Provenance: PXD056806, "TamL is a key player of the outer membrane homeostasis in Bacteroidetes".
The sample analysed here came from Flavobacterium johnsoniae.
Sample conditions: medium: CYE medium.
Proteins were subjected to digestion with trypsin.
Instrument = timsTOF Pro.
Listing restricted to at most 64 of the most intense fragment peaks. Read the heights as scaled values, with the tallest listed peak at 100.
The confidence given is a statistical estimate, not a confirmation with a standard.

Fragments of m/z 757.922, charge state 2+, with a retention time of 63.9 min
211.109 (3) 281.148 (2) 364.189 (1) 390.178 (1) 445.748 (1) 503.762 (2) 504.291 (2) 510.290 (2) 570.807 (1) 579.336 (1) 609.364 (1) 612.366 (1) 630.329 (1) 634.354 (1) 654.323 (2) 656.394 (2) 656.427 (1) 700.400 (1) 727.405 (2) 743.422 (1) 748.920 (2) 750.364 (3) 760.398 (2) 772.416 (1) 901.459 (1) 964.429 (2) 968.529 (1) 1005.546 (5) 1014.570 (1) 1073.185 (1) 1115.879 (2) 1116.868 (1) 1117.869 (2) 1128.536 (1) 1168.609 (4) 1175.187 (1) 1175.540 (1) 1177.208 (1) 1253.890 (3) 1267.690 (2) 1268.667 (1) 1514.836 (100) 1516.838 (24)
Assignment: RAPFALSYVYVTK [strong, 90%]
Modified residues: none
Calculated mass: 1513.8293 Da
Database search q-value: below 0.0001
Source protein: Cell division protein FtsX (ftsX, A5FMG4)
Residues: 76-88
Organism: Flavobacterium johnsoniae
Measured neutral mass: 1513.829 Da
Matched peaks: y4+ (510.290), y5+ (609.364), b11++ (634.354), b6+ (656.394), b7+ (743.422), parent-H2O++ (748.920), y6+ (772.416), b9+ (1005.546), b10+ (1168.609), b11+ (1267.690), parent+ (1514.836)